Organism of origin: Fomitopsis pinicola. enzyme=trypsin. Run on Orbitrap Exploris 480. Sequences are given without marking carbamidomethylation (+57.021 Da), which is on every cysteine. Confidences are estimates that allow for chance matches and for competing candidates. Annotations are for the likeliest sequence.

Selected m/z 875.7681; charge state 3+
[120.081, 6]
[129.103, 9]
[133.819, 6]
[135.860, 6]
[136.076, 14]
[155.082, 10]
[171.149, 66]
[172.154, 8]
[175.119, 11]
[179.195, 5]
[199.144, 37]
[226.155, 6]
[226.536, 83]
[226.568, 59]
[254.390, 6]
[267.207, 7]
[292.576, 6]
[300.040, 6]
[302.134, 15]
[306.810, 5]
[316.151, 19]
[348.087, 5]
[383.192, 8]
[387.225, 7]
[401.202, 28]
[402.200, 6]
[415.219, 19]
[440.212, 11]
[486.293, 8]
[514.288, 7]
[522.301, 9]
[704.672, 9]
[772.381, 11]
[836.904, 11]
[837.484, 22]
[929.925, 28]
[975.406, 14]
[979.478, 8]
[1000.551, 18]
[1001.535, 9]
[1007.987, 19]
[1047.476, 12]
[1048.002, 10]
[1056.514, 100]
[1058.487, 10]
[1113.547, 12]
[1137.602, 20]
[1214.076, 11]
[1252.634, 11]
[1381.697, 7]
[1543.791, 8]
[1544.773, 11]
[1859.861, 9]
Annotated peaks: [(175.12, "y1 +R"), (522.30, "y4 +SLF"), (837.48, "y7 +TTL"), (1000.55, "y8 +Y"), (1137.60, "y9 +H"), (1252.63, "y10 +D"), (772.38, "y12 2+ +YQ"), (836.90, "y13 2+ +E"), (929.93, "y15 2+ +GE"), (979.48, "y16 2+ +V"), (1007.99, "y17 2+ +G"), (1056.51, "y18 2+ +P"), (1214.08, "y21 2+ +SDL"), (199.14, "b2 +VV"), (401.20, "b4 +SD"), (514.29, "b5 +L"), (1048.00, "y18-NH3 2+"), (383.19, "b4-H2O"), (171.15, "a2"), (486.29, "a5"), (155.08, "int. PG"), (302.13, "int. VSD"), (316.15, "int. SDL"), (415.22, "int. VSDL"), (440.21, "int. PGVGE"), (120.08, "imm(F)"), (136.08, "imm(Y)"), (172.15, "a2 isotope")]
Match: VVSDLPGVGEEYQDHYTTLSLFR
Conf.: almost certain
Not ruled out: none in contention
PTMs: none
Calculated monoisotopic mass: 2624.2758 Da
Share of listed intensity explained: 63%
Bonds covered: 14 of 22
Protein: Glucose-methanol-choline oxidoreductase N-terminal domain-containing protein (FOMPIDRAFT_1030775, S8FNA5)